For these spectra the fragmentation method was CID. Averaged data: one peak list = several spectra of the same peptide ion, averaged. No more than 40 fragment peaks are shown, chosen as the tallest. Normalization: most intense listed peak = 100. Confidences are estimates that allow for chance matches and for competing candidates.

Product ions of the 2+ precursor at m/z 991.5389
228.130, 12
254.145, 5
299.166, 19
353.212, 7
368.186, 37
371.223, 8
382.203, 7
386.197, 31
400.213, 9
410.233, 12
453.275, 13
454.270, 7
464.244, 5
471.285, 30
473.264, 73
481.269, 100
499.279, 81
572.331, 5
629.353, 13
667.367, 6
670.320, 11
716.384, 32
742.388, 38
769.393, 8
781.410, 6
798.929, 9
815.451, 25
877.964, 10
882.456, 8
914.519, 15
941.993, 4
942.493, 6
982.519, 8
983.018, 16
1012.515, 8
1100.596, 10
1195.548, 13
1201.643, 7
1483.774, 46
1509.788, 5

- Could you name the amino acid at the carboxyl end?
  Lysine, symbol K.

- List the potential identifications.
  VQASIPANTWVVSGVPQTK
Certainty: confident, 99%

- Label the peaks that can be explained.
  228.13 b2 | 254.15 int GVP | 299.17 b3 | 368.19 b4-H2O | 382.20 int GVPQ | 386.20 b4 | 400.21 int QASI | 471.29 a5 | 473.26 y4 | 481.27 b5-H2O | 499.28 b5 | 572.33 y5 | 629.35 y6 | 667.37 b7 | 716.38 y7 | 742.39 y14²⁺ | 781.41 b8 | 798.93 y15²⁺ | 815.45 y8 | 877.96 y17²⁺ | 882.46 b9 | 914.52 y9 | 941.99 y18²⁺ | 942.49 y18²⁺ isotope | 982.52 precursor-H2O²⁺ | 983.02 precursor-NH3²⁺ | 1100.60 y10 | 1201.64 y11 | 1483.77 y14 | 1509.79 b15

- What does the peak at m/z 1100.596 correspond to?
  At m/z 1100.596 the ion is y10, which denotes the last 10 residues (WVVSGVPQTK), charge 1+.

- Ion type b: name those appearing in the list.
  b2, b3, b4, b5, b7, b8, b9 and b15.

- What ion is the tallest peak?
  What appears at m/z 481.269 is b5-H2O, namely the first 5 residues (VQASI), charge 1+ after loss of water.

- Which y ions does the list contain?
  y4, y5, y6, y7, y8, y9, y10, y11, y14, y15, y17 and y18.